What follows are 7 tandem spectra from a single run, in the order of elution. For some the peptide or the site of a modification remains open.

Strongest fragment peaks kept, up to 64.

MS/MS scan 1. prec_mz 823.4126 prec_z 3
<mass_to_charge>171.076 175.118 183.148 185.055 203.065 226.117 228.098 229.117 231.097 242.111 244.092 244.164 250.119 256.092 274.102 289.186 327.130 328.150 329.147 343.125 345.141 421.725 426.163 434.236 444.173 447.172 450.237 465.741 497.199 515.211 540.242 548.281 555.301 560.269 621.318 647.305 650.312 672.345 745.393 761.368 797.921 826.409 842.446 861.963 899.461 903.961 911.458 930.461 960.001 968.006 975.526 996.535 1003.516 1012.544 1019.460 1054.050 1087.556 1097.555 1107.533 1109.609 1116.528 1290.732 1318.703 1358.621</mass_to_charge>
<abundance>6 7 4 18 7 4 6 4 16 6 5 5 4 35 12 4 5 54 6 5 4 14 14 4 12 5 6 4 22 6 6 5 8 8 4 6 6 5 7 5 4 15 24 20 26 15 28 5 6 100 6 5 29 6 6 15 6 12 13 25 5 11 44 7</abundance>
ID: DSASTAPDSQRLEPLGPGSSGRPGK at M+1
Confidence: fairly high, 90%
Cleavages seen: 11 of 24
Measured neutral mass: 2467.216 Da (M+1 peak)
Matched peaks:
ion	m/z
y19^2	968.006
b3-H2O	256.092
y20^2	1003.516
y10	899.461
y12	1109.609
y9	842.446
y17^2	861.963
b2-H2O	185.055
y21^2	1054.050
y9^2	421.725
b3	274.102
b5-H2O	444.173
y22^2	1097.555
y12^2	555.301
y8	745.393
b13	1358.621
b2	203.065
y10^2	450.237
b6-H2O	515.211
internal-PGS	242.111
y11	1012.544
b4-H2O	343.125

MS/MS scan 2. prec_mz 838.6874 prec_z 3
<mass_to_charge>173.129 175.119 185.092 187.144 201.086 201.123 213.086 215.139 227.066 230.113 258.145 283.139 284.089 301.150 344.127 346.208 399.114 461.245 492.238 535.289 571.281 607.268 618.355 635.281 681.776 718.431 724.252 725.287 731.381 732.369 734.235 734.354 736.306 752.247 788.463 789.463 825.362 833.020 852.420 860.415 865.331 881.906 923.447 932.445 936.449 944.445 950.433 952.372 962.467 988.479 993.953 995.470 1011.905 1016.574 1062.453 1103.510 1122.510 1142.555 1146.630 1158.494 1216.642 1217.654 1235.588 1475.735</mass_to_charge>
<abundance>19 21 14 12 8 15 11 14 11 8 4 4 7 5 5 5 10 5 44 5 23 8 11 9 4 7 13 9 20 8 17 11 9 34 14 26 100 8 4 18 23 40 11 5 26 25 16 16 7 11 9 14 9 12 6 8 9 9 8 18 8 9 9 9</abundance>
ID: EN[Ammonia-loss]GDESHLPERDSLSEEDWMR
Confidence: medium, 70%
Measured neutral mass: 2513.040 Da
Matched peaks:
ion	m/z
b15^2	825.362
y3	492.238
y14^2	881.906
b7	752.247
b8	865.331
y1	175.119
internal-SL-CO	173.129
b7-H2O	734.235
y15^2	950.433
y7	952.372
internal-SL	201.123
a7	724.252
b2	227.066
b4	399.114
y16^2	993.953
b18^2	1011.905
y5	736.306
b13^2	725.287
p-NH3^3	833.020
y4	607.268
b3	284.089
b12^2	681.776

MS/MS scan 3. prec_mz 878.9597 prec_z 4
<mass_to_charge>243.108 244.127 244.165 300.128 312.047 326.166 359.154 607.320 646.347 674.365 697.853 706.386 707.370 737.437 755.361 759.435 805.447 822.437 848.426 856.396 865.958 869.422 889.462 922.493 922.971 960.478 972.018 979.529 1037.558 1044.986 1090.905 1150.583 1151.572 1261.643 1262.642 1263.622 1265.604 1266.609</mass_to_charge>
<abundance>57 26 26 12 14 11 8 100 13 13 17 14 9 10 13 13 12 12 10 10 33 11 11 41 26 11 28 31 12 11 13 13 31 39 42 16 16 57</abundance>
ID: NQGSMVSEPVKNQGLVISGPVKDQDVVVPEHPK at M+1
Confidence: medium, 70%
Runners-up: NQGSMVSEPVKN[Deamidated]QGLVISGPVKDQDVVVPEHPK (very low, 15%)
A deamidated peptide is hard to tell from a heavier isotope of the unmodified one.
Measured neutral mass: 3511.810 Da (M+1 peak)
Matched peaks (first sequence):
ion	m/z
y5	607.320
b2	243.108
y11	1262.642
y17^2	922.493
y16^2	865.958
y18^2	972.018
internal-KD	244.127
y2	244.165
y6	706.386
y15^2	822.437
y7	805.447
b3	300.128

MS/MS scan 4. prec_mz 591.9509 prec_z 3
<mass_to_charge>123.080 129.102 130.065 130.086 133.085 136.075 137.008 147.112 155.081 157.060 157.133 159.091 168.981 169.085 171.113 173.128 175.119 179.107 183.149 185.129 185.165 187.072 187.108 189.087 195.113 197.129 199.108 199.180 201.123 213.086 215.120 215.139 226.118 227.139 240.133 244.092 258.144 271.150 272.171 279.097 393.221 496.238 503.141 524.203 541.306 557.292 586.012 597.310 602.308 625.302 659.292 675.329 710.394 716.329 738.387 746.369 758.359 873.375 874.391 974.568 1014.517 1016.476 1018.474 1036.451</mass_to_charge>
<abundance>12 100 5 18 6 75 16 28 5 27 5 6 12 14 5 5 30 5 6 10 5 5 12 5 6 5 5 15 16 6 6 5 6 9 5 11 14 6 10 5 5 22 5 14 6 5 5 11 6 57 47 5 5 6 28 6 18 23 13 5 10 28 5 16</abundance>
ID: RNPQELYDVYCFAR
Confidence: high, 99%
Cleavages seen: 9 of 13
Measured neutral mass: 1772.831 Da
Matched peaks:
ion	m/z
immonium Y	136.075
b5	625.302
y5	659.292
y1	175.119
b8	1016.476
b6	738.387
y7	873.375
y4	496.238
y6	758.359
y8	1036.451
a5	597.310
b2	271.150
a6	710.394
y3	393.221

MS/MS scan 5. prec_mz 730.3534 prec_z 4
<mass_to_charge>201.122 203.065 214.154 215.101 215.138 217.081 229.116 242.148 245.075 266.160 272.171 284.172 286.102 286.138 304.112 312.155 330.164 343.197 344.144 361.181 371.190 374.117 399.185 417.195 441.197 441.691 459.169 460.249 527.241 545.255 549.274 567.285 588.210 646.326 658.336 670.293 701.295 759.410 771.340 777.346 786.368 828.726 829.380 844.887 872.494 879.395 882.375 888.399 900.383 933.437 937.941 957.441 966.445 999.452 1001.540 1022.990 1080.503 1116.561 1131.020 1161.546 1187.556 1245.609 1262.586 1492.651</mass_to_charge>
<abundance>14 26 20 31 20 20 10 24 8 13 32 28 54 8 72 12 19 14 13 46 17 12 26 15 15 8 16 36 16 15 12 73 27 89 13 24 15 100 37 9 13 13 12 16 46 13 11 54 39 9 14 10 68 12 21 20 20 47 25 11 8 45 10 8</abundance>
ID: SDTLQITDLGVSGAREEFVETCPGEHK
Confidence: high, 99%
Cleavages seen: 17 of 26
Measured neutral mass: 2917.384 Da
Matched peaks:
ion	m/z
y5	567.285
b3	304.112
y18^2	966.445
b3-H2O	286.102
y16^2	888.399
y8	900.383
y7	771.340
y2	284.172
b4-H2O	399.185
b2	203.065
y21^2	1131.020
y6	670.293
internal-LQ	242.148
internal-DT	217.081
y20^2	1080.503
internal-TL	215.138
y19^2	1022.990
internal-LQ-CO	214.154
internal-DTL	330.164
b5-H2O	527.241
y15^2	844.887
b4	417.195
b5	545.255
y17^2	937.941
internal-TLQ	343.197
internal-DL-CO	201.122
y2-H2O	266.160
b6	658.336
y16-H2O^2	879.395
internal-DTL-H2O	312.155
y9	999.452
y5-H2O	549.274
y8-H2O	882.375
y18-H2O^2	957.441
internal-DL	229.116
y22^2	1187.556
y8-H2O^2	441.691
internal-DLG	286.138

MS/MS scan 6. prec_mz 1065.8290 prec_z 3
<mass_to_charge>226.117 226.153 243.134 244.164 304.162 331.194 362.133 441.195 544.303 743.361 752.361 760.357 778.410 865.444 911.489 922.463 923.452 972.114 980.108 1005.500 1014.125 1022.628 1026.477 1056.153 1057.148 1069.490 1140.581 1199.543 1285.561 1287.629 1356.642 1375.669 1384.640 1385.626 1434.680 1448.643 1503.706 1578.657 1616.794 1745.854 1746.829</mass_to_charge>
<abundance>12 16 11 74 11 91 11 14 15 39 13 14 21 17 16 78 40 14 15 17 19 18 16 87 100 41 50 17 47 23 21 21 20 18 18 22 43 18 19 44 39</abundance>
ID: TPLVDRDLTEFSELEYSEM[Oxidation]GSSFNVSPK at M+2
Confidence: fairly high, 90%
Cleavages seen: 13 of 27
Measured neutral mass: 3194.465 Da (M+2 peak)
Matched peaks:
ion	m/z
y3	331.194
y9	922.463
y2	244.164
b10	1140.581
y12	1285.561
b15	1745.854
b13	1503.706
y10	1069.490
b13-H2O^2	743.361
b11	1287.629
y13	1448.643
b12-H2O	1356.642
y7	778.410
b14	1616.794
y8	865.444
b21-H2O^2	1199.543
y2-H2O	226.153
y5	544.303
b13^2	752.361
internal-EL	243.134

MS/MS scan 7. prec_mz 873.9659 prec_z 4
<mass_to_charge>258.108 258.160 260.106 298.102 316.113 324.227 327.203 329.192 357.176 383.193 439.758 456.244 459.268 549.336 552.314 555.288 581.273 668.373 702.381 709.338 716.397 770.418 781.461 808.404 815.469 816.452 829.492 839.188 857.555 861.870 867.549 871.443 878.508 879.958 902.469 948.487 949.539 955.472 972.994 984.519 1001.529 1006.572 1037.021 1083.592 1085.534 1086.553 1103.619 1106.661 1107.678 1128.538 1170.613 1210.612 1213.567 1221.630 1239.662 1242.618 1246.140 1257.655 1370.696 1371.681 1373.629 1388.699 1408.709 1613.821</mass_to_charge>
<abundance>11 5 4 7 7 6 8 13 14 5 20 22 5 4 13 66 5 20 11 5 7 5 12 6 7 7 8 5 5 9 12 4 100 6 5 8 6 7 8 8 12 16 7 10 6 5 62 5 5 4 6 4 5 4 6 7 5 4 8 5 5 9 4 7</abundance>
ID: VVQEVFLGEPGPPGLSHQLVSSMPGAPLLPEGPR at M+1
Confidence: fairly high, 90%
Cleavages seen: 14 of 33
Measured neutral mass: 3491.834 Da (M+1 peak)
Matched peaks:
ion	m/z
y8	878.508
y5	555.288
y11	1103.619
b4	456.244
y8^2	439.758
y6	668.373
y10	1006.572
internal-VQE	357.176
y11^2	552.314
y3	329.192
b9	1001.529
y7	781.461
b6	702.381
internal-QE	258.108
b3	327.203
b7	815.469
internal-PLL	324.227
y9	949.539
y14	1408.709
internal-PGAPLL	549.336

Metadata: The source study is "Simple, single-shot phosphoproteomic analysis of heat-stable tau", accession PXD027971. The study's record names Macaca mulatta and Rattus norvegicus. Sample conditions: material: dorsolateral prefrontal cortex; time: 28.6 years of age; age group: aged; extract: heat-stable fraction, total lysate (unenriched). Digestion was done with trypsin. Tandem mass spectra were obtained on Q Exactive.